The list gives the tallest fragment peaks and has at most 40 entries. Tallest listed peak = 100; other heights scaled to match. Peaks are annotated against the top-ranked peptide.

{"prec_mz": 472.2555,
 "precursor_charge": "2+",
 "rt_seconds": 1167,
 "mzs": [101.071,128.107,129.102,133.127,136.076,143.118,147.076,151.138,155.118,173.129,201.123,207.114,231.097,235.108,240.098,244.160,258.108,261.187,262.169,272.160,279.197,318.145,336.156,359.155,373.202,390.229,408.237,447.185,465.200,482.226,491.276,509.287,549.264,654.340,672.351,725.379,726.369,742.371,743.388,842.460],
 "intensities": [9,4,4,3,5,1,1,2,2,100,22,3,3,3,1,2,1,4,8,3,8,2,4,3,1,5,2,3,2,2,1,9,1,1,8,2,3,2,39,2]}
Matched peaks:
101.071,Q immonium
133.127,y1-H2O
136.076,Y immonium
151.138,y1
173.129,a2
201.123,b2
207.114,internal-AY-CO
231.097,internal-TE
235.108,internal-AY
240.098,internal-EQ-H2O
258.108,internal-EQ
261.187,y2-H2O
262.169,y2-NH3
272.160,b3
279.197,y2
318.145,internal-AYT-H2O
336.156,internal-AYT
359.155,internal-TEQ
390.229,y3-H2O
408.237,y3
465.200,internal-AYTE
491.276,y4-H2O
509.287,y4
654.340,y5-H2O
672.351,y5
725.379,y6-H2O
743.388,y6
842.460,y7
Peptide call: TVAYTEQK[+4.0251]
Confidence: 99%
Modifications: a SILAC label on K8 | Formula: C41H62[2H]4N10O15 | Explained intensity: 91% | Bonds covered: 7 of 7 | Protein: Protein disulfide-isomerase A3 (PDIA3, P30101) | Location: 219-226 | Organism: Homo sapiens | Observed mass: 942.496 Da

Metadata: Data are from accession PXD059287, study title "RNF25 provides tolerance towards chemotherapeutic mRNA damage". Species of origin: Homo sapiens. Sample conditions: strain: HAP1; material: cells; dose: 5 µM; time: 4 hours; extract: diGly (ubiquitin remnant) peptide enrichment. Digestion was done with trypsin. Note that the data were acquired on Q Exactive Plus with HCD fragmentation.